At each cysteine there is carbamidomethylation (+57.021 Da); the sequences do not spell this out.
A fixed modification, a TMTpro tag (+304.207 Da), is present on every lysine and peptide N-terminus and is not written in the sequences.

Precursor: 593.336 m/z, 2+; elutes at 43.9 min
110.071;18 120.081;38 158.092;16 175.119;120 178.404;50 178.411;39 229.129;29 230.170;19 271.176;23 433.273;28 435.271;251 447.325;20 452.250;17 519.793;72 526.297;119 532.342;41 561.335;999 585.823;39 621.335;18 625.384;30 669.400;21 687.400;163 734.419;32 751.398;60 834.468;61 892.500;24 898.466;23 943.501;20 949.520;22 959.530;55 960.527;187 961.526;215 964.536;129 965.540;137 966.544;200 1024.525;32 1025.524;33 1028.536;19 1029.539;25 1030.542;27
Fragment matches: 175.12 (y1), 435.27 (y3), 621.34 (y5), 734.42 (y6), 452.25 (b1), 751.40 (b4), 898.47 (b5), 158.09 (y1-NH3), 271.18 (y2-NH3), 687.40 (b4-CH4SO), 834.47 (b5-CH4SO), 561.34 (p-CH4SO(2+)), 120.08 (imm(F))
Top hit: M(+15.99)IADFLR
Conf.: possible
Also possible: M(+15.99)LADFLR (possible)

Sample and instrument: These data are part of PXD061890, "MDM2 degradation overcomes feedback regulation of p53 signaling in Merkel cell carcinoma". Source organism: Homo sapiens. Enzyme used for proteolysis: trypsin. Spectra were acquired by HCD fragmentation; the instrument was Orbitrap Fusion Lumos.